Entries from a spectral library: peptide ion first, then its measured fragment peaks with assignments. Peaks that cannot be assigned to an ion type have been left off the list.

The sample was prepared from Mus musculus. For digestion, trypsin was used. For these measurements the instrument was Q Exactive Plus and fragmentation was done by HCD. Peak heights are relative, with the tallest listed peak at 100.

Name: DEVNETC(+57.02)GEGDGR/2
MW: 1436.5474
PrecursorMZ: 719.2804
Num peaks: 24
102.055 4 imm(E)
158.092 3 y1-NH3
175.119 15 y1
186.124 4 VN-CO internal
214.118 14 VN internal
217.082 50 a2
226.083 4 NE-H2O internal
230.078 3 GDG internal
232.140 55 y2
244.093 14 NE internal
245.077 100 b2
343.162 4 EVN internal
344.146 7 b3
345.139 4 NET internal
404.190 22 y4
590.252 37 y6
750.283 57 y7
851.330 63 y8
962.361 5 y9-H2O
980.369 30 y9
1076.397 6 y10-H2O
1077.386 13 y10-NH3
1094.416 70 y10
1193.478 16 y11
Estimated confidence: 0.99